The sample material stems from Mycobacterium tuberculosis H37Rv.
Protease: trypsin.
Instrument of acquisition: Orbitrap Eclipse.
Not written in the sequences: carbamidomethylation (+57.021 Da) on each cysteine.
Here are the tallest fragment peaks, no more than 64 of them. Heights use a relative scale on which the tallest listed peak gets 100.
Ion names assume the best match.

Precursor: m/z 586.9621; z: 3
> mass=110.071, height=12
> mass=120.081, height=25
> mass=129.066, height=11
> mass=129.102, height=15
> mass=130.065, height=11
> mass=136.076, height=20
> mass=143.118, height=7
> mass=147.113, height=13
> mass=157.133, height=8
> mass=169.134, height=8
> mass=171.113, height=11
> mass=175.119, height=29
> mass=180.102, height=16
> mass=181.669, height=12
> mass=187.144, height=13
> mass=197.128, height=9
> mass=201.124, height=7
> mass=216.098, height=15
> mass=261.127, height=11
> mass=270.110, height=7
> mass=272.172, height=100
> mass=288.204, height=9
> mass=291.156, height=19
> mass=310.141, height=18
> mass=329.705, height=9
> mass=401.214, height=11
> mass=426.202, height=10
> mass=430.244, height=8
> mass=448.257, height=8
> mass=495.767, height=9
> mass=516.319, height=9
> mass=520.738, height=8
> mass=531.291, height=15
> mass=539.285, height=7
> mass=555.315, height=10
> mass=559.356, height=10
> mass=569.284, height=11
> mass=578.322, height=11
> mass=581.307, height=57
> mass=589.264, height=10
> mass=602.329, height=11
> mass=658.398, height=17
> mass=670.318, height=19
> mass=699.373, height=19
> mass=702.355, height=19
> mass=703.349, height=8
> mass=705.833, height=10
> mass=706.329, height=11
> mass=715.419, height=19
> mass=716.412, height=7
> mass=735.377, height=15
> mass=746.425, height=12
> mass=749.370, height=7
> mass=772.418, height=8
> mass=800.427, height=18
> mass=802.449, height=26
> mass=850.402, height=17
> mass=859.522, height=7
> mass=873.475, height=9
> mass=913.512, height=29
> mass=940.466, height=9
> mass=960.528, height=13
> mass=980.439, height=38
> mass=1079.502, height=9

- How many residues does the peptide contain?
  The peptide is 15 residues long.

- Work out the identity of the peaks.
  - y1+, 175.119
- y2+, 272.172
- y5+, 581.307
- y5++, 291.156
- b2+, 261.127
- b5+, 589.264
- b6+, 702.355
- b8+, 980.439
- b9+, 1079.502
- internal PPD, 310.141
- internal PQAE, 426.202
- internal PQAEL, 539.285
- imm Y, 136.076

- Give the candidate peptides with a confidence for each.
  YPQAELYDVVPPDPR - 99%
Probable second peptide in the scan: TNFGHLQSASGPLGLMK, 3+, precursor 586.64. Ions: y1+ 147.113, b2+ 216.098, y4+ 448.257, y6+ 658.398, y7+ 715.419, y8+ 802.449, y10+ 960.528